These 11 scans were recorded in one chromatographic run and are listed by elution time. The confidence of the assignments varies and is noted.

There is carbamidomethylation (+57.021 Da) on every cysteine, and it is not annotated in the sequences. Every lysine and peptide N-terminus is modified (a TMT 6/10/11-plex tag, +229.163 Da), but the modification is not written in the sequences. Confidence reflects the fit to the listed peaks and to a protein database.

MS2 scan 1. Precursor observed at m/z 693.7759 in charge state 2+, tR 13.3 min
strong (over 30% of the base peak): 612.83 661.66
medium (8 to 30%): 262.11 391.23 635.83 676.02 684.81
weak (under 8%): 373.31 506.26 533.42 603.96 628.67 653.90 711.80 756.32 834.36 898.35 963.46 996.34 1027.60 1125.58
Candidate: SM[+15.9949]S[+79.9663]YSDESR
Reliability: 0.60
Competing matches: S[+79.9663]M[+15.9949]SYSDESR (0.35)
Positional isomers that this scan does not fully resolve.
Taxon: Homo sapiens
Fragment matches (top candidate):
ion	m/z
y2	262.11
y3-H2O	373.31
y3	391.23
y4	506.26
b3-H3PO4	533.42
precursor-H2O++	684.81
y6	756.32
b6-H3PO4	898.35
b6	996.34
b7-H3PO4	1027.60
b7	1125.58

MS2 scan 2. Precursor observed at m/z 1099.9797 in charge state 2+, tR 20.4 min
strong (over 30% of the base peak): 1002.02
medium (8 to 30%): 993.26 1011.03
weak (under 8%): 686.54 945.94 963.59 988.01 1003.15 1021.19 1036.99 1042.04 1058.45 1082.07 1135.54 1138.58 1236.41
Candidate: AS[+79.9663]GS[+79.9663]ENEGDYNPGRK
Reliability: 0.60
Fragment matches:
ion	m/z
y4	686.54
y6	963.59
b9-H3PO4	1138.58
b9	1236.41

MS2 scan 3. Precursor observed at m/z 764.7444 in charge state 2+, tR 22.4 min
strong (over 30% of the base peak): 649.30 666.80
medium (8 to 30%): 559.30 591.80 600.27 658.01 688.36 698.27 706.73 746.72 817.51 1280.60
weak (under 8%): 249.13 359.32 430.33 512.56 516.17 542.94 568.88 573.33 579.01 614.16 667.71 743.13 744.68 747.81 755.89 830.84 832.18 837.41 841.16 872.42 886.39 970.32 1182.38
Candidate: EAEEES[+79.9663]S[+79.9663]EDD
Reliability: 0.99
Error: +0.0 ppm; Taxon: Homo sapiens
Fragment matches:
ion	m/z
y2	249.13
b1	359.32
b2	430.33
b3	559.30
y5-H3PO4	614.16
b9-H3PO4++	649.30
b4	688.36
y6-H3PO4	743.13
precursor-H2O++	755.89
b5	817.51
y7-H3PO4	872.42
b6-H3PO4	886.39
y7	970.32
b8-H3PO4	1182.38
b8	1280.60

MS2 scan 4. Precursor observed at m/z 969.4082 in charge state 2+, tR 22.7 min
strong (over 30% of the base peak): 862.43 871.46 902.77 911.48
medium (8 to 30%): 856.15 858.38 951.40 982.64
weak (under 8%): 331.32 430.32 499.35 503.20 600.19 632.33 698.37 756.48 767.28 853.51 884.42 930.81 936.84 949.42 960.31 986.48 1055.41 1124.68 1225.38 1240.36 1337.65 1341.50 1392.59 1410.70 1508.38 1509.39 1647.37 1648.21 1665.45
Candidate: TVS[+79.9663]TSS[+79.9663]QPEENVDR
Reliability: 0.55
Competing matches: TVS[+79.9663]TS[+79.9663]SQPEENVDR (0.40)
Positional isomers that this scan does not fully resolve.
Taxon: Homo sapiens
Fragment matches (top candidate):
ion	m/z
b1	331.32
b2	430.32
b3-H3PO4	499.35
y4	503.20
b4-H3PO4	600.19
y5	632.33
b4	698.37
y7	858.38
precursor-H2O++	960.31
b7-H3PO4	982.64
y8	986.48
y9-H3PO4	1055.41
b10-H3PO4	1337.65
y12-H3PO4	1410.70

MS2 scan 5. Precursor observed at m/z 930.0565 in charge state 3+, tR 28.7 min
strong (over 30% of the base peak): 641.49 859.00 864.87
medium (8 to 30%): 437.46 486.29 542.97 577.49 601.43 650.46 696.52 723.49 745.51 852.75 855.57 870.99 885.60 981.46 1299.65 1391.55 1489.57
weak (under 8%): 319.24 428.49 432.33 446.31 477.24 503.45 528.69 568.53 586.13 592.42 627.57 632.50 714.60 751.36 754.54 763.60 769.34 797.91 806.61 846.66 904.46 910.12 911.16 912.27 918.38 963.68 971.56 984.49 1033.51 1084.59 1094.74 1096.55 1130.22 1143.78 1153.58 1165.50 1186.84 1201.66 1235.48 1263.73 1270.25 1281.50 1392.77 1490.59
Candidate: S[+79.9663]RSESDLSQPES[+79.9663]DEEGYALSGR
Reliability: 0.60
Competing matches: SRS[+79.9663]ESDLSQPES[+79.9663]DEEGYALSGR (0.30); SRSES[+79.9663]DLSQPES[+79.9663]DEEGYALSGR (0.05)
Positional isomers that this scan does not fully resolve.
Taxon: Homo sapiens
Fragment matches (top candidate):
ion	m/z
y3	319.24
y4	432.33
b6-H3PO4++	437.46
b6++ or y5-NH3	486.29
y5	503.45
b7++	542.97
b8-H2O++	577.49
b9-H3PO4++	601.43
y11++	632.50
b9-H2O++	641.49
y13-H3PO4++	696.52
b11-H3PO4++	714.60
y7	723.49
y13++	745.51
b4-H2O	751.36
b11++	763.60
b4	769.34
b12-H3PO4++	797.91
y15++ or y8	852.75
b13-H3PO4++	855.57
b13++	904.46
b6	971.56
y9	981.46
b15-H3PO4++	984.49
b15++	1033.51
b7	1084.59
b17-H3PO4++	1094.74
y10	1096.55
b18-H3PO4++	1130.22
b8-H2O	1153.58
y11-H3PO4	1165.50
b19-H3PO4++	1186.84
b9-H3PO4	1201.66
y11	1263.73
b9	1299.65
y13-H3PO4	1391.55
y13	1489.57
y13 iso1	1490.59

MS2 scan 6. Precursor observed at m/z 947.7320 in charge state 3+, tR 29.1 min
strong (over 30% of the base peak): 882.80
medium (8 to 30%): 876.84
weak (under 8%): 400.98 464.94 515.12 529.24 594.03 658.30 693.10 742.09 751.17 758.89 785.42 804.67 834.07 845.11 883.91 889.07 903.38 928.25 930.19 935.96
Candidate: GLVAAYS[+79.9663]GESDS[+79.9663]EEEQERGGPER
Reliability: 0.40
Competing matches: GLVAAYSGES[+79.9663]DS[+79.9663]EEEQERGGPER (0.25); GLVAAYS[+79.9663]GES[+79.9663]DSEEEQERGGPER (0.15); GLVAAY[+79.9663]SGESDS[+79.9663]EEEQERGGPER (0.05)
Positional isomers that this scan does not fully resolve.
Taxon: Homo sapiens
Fragment matches (top candidate):
ion	m/z
b8-H3PO4	930.19
y16++	935.96

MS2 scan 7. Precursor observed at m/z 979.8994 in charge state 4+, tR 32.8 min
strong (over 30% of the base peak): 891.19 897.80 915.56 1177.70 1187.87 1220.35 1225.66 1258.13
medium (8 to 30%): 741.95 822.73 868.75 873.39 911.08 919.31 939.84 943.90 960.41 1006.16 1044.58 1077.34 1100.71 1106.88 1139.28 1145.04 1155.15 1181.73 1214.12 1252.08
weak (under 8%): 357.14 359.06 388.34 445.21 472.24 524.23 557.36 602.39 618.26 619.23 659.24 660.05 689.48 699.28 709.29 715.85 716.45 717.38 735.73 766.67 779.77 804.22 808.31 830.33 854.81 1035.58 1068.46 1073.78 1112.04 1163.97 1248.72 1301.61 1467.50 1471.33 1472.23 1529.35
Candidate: TRDDGDEEGLLTHS[+79.9663]EEELEHS[+79.9663]QDTDADDGALQ
Reliability: 0.55
Competing matches: TRDDGDEEGLLTHS[+79.9663]EEELEHSQDT[+79.9663]DADDGALQ (0.15); TRDDGDEEGLLT[+79.9663]HSEEELEHS[+79.9663]QDTDADDGALQ (0.10)
Positional isomers that this scan does not fully resolve.
Fragment matches (top candidate):
ion	m/z
b6++	445.21
b3	602.39
y6	618.26
b10++	659.24
b4-H2O	699.28
b17-H3PO4+++	709.29
b11++	715.85
b4	717.38
b17+++	741.95
b12++	766.67
y8	804.22
b19+++	822.73
b21-H3PO4+++	891.19
b24-H3PO4+++	1006.16
b26+++	1100.71
b17++	1112.04

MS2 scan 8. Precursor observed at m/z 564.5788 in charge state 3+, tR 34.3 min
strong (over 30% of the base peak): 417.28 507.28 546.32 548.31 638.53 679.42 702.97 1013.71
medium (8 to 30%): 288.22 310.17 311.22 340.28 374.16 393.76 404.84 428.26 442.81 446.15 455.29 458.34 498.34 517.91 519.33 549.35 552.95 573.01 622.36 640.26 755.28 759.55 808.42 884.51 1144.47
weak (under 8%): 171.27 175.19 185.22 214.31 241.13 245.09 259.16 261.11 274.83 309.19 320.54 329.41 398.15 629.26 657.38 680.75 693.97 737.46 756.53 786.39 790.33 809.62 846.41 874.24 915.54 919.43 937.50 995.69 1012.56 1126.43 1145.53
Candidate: GS[+79.9663]VSDEEMMELR
Reliability: 0.90
Competing matches: GSVS[+79.9663]DEEMMELR (0.10)
Positional isomers that this scan does not fully resolve.
Error: -0.0 ppm; Taxon: Homo sapiens
Fragment matches (top candidate):
ion	m/z
y1	175.19
a1	259.16
y4++	274.83
y2	288.22
y5++	340.28
b6-H3PO4++	393.76
y6++	404.84
y3	417.28
b6++	442.81
b3-H3PO4	455.29
b7-H3PO4++	458.34
b7-H2O++	498.34
b7++	507.28
y8-H2O++	517.91
y4	548.31
y4 iso1	549.35
b8++	573.01
b4-H2O	622.36
b9-H2O++	629.26
b9++	638.53
b4	640.26
b5-H3PO4	657.38
y5	679.42
b10-H2O++	693.97
b10++	702.97
b5	755.28
b11++	759.55
b6-H3PO4	786.39
y6	808.42
b6	884.51
b7-H3PO4	915.54
y7	937.50
b8	1144.47
b8 iso1	1145.53

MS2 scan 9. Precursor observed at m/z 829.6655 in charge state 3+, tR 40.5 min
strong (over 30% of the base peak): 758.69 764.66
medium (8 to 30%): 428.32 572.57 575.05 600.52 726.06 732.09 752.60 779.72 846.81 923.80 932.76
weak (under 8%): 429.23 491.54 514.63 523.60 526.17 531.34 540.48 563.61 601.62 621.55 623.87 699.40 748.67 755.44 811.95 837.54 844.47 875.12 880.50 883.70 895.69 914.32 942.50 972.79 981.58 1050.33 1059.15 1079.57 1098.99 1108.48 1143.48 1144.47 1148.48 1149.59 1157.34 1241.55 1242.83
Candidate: AEGEAEEES[+79.9663]DFDVFPSS[+79.9663]PR
Reliability: 0.50
Competing matches: AEGEAEEES[+79.9663]DFDVFPS[+79.9663]SPR (0.05)
Positional isomers that this scan does not fully resolve.
Fragment matches (top candidate):
ion	m/z
y4-H3PO4	428.32
y4-H3PO4 iso1	429.23
y4	526.17
b9-H3PO4++	572.57
y10-H3PO4++	575.05
b9++	621.55
y10++	623.87
b11++	752.60
b14-H2O++	923.80
b15-H3PO4++ or b14++	932.76
b15++	981.58
b9-H3PO4	1143.48
b9-H3PO4 iso1	1144.47
b9	1241.55

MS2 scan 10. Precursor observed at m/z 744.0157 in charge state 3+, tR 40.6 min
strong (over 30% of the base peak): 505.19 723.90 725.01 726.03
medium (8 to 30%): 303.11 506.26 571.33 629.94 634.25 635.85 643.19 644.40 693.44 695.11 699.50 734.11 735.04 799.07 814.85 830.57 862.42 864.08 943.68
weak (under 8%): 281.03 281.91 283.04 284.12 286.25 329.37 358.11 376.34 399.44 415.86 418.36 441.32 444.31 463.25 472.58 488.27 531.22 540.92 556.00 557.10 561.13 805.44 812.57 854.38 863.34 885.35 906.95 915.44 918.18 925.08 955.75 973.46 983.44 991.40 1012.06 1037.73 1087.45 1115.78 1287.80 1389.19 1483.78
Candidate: VDSLVSLS[+79.9663]EEDLESDQR
Reliability: 0.95
Competing matches: VDSLVS[+79.9663]LSEEDLESDQR (0.05)
Positional isomers that this scan does not fully resolve.
Error: +0.0 ppm; Taxon: Homo sapiens
Fragment matches (top candidate):
ion	m/z
y2	303.11
y3	418.36
y4-NH3	488.27
y4	505.19
y4 iso1	506.26
b3	531.22
b8++	556.00
y9++	561.13
b9-H3PO4++	571.33
y5	634.25
b10-H3PO4++ or y10-NH3++	635.85
b4 or y10++	644.40
b11-H3PO4++	693.44
b12++	799.07
b13-H3PO4++	814.85
b6	830.57
b13-H2O++	854.38
y7	862.42
b14++	906.95
b7	943.68
y8	991.40
b11	1483.78

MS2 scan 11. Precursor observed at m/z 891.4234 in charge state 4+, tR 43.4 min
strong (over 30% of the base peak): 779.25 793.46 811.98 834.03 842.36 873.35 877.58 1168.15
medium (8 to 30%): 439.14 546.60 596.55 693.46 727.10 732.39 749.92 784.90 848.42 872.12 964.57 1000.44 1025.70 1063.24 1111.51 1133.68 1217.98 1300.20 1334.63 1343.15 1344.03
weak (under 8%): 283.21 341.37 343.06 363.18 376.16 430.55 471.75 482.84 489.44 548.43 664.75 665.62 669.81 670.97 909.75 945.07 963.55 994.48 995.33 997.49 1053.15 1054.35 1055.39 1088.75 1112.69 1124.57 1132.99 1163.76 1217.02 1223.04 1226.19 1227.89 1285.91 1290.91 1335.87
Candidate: SEDDSAKFDS[+79.9663]NEEDSASVFSPSFGLK
Reliability: 0.45
Competing matches: SEDDSAKFDSNEEDS[+79.9663]ASVFSPSFGLK (0.30); SEDDSAKFDSNEEDSAS[+79.9663]VFSPSFGLK (0.20)
Positional isomers that this scan does not fully resolve.
Taxon: Homo sapiens
Fragment matches (top candidate):
ion	m/z
y1	376.16
y6++	439.14
y7++	482.84
y2	489.44
y3	546.60
b7++	596.55
b8++	669.81
y4	693.46
y6	877.58
y7	964.57
b14++	1054.35
y8	1111.51
y8 iso1	1112.69
b16-H2O++	1124.57
b16++	1133.68
b17-H2O++	1168.15
b18-NH3++ or b18-H2O++	1217.98
b19++	1300.20
b20-H2O++	1334.63
b21-H3PO4++	1343.15
b20++	1344.03

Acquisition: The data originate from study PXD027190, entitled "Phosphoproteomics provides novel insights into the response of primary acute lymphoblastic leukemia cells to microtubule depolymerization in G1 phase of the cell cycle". The sample originates from Homo sapiens. Sample conditions: strain: ALL-5 primary acute lymphoblastic leukemia cells; material: cells (G1 phase, elutriated); health: acute lymphoblastic leukemia; medium: Iscove's Modified Dulbecco's Medium with supplements; extract: phosphopeptide enriched (TiO2 and Fe-NTA). Digestion was done with trypsin. The data come from Orbitrap Fusion Lumos. Expect fragment mass errors of up to 0.5 m/z.